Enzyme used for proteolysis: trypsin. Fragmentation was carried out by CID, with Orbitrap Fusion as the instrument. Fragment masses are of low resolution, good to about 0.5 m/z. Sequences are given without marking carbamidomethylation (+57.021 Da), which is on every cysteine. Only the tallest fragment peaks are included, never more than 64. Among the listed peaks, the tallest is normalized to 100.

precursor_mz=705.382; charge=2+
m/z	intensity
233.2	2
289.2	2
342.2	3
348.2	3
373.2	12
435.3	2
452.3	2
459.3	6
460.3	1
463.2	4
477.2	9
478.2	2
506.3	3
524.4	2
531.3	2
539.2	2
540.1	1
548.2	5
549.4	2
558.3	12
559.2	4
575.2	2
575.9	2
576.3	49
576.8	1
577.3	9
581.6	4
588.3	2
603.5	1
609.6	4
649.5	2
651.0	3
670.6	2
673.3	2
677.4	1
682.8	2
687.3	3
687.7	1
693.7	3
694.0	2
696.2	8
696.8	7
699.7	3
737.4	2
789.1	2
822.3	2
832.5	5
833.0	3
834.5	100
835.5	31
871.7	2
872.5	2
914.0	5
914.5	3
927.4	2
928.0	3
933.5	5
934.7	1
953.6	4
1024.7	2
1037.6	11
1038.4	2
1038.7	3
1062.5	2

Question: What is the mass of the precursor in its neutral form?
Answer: In daltons, 1408.749, from (m/z − 1.00728) × 2.

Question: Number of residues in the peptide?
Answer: Number of residues: 13.

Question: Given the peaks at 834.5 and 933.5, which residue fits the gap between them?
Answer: The spacing comes out at 99.0. That corresponds to valine (V), residue mass 99.1.

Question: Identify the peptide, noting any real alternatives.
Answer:
* SFLEVPPPAVPEK: high, 99%

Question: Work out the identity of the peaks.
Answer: 348.2 b3, 373.2 y3, 459.3 b4-H2O, 460.3 b4-H2O isotope, 477.2 b4, 478.2 b4 isotope, 558.3 b5-H2O, 559.2 b5-H2O isotope, 576.3 b5, 696.2 parent-H2O(2+), 834.5 y8, 835.5 y8 isotope, 933.5 y9, 934.7 y9 isotope, 1037.6 b10, 1062.5 y10

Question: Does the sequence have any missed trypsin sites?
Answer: The peptide contains none.